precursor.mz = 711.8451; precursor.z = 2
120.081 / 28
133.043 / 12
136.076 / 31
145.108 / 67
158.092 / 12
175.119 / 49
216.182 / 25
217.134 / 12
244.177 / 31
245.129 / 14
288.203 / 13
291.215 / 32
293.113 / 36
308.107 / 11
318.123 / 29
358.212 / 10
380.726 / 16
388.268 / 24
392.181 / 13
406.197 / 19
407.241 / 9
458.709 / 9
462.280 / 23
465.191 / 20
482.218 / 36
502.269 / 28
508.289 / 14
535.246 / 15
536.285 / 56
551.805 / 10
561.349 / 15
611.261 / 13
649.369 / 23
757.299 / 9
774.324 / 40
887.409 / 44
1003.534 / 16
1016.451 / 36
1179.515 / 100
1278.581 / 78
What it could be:
  [+144.1021]-VYEIYEFC[+57.0215]R (confidence 99%)
Mods: an iTRAQ 4-plex tag on the N-terminus and carbamidomethylation on C8; Molecular formula: C63[13C]3H95N14[15N]O18S; Explained intensity: 70%; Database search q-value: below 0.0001; Protein match: Ubiquitin-protein ligase E3A (Ube3a, O08759); Protein positions: 128-136
Fragment ions:
120.081 / 28 (imm(F))
133.043 / 12 (imm(C(cam)))
136.076 / 31 (imm(Y))
145.108 / 67 (tag ion)
158.092 / 12 (y1-NH3)
175.119 / 49 (y1)
216.182 / 25 (a1)
217.134 / 12 (?)
244.177 / 31 (b1)
245.129 / 14 (?)
288.203 / 13 (?)
291.215 / 32 (?)
293.113 / 36 (internal YE)
308.107 / 11 (internal FC[+57.0215])
318.123 / 29 (y2-NH3)
358.212 / 10 (?)
380.726 / 16 (?)
388.268 / 24 (?)
392.181 / 13 (?)
406.197 / 19 (internal YEI)
407.241 / 9 (b2)
458.709 / 9 (?)
462.280 / 23 (?)
465.191 / 20 (y3-NH3)
482.218 / 36 (y3)
502.269 / 28 (?)
508.289 / 14 (a3)
535.246 / 15 (?)
536.285 / 56 (b3)
551.805 / 10 (?)
561.349 / 15 (?)
611.261 / 13 (y4)
649.369 / 23 (b4)
757.299 / 9 (y5-NH3)
774.324 / 40 (y5)
887.409 / 44 (y6)
1003.534 / 16 (?)
1016.451 / 36 (y7)
1179.515 / 100 (y8)
1278.581 / 78 (?)

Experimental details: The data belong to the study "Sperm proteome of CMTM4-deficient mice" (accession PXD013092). The sample is from Mus musculus. The sample: material: sperm; itraq mix: Cmtm4 knockout and wild type. Proteins were digested with trypsin. Spectrometer: Q Exactive.